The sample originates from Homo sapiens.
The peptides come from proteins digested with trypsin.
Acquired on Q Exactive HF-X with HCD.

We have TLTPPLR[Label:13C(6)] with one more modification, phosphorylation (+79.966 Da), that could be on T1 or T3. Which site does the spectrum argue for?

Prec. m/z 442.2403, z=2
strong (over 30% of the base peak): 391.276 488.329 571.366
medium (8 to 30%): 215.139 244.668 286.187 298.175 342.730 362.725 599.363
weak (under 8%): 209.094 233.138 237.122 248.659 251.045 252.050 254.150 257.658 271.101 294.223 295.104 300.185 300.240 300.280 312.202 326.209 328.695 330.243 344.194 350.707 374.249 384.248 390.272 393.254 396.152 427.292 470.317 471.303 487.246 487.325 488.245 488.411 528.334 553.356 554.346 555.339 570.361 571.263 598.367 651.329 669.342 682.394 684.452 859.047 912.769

The answer is T3, corresponding to TLT[Phospho]PPLR[Label:13C(6)]. Placement on T3 fits b2 at 215.139 and y5 at 669.342; placement on T1 does not.

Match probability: 0.99
Ion assignments: b2 215.139, y4^2 244.668, y5-H3PO4^2 286.187, y2 294.223, int. LT[Phospho] 295.104, b3-H3PO4 298.175, y6-H3PO4^2 342.730, y3-NH3 374.249, y3 391.276, parent-H3PO4^2 393.254, b3 396.152, y4-H2O 470.317, y4-NH3 471.303, y4 488.329, y5-H3PO4 571.366, y5-H2O 651.329, y5 669.342, y6-H3PO4 684.452